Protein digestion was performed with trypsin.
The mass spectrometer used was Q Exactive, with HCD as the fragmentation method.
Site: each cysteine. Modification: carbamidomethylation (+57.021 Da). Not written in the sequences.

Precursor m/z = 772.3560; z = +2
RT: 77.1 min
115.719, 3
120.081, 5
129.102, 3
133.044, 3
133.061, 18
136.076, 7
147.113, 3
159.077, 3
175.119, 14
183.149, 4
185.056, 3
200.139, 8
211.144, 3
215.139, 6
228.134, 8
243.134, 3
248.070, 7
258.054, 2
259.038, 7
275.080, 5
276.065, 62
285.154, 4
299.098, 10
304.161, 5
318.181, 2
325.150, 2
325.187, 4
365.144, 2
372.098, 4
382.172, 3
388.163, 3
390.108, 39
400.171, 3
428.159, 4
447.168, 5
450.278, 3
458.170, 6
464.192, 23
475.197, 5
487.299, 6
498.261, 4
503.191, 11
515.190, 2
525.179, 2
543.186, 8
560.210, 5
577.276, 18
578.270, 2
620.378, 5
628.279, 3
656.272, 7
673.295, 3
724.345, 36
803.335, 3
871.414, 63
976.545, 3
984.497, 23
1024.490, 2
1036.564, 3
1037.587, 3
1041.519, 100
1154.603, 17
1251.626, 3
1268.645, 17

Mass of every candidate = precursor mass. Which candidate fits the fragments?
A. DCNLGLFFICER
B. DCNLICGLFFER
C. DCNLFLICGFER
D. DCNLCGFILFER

Candidate A: DCNLGLFFICER.

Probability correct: 99%
Identified fragments:
ion	m/z
y1	175.119
y2	304.161
y3	464.192
y4	577.276
y5	724.345
y6	871.414
y7	984.497
y8	1041.519
y9	1154.603
y10	1268.645
b2	276.065
b3	390.108
b4	503.191
b5	560.210
b6	673.295
y3-NH3	447.168
y8-NH3	1024.490
y10-NH3	1251.626
b2-H2O	258.054
b3-H2O	372.098
b5-NH3	543.186
b6-NH3	656.272
b7-NH3	803.335
a2	248.070
a4	475.197
int NL-CO	200.139
int NL	228.134
int CN	275.080
int NLG	285.154
int GLF	318.181
int CNL	388.163
immonium F	120.081
immonium C(cam)	133.044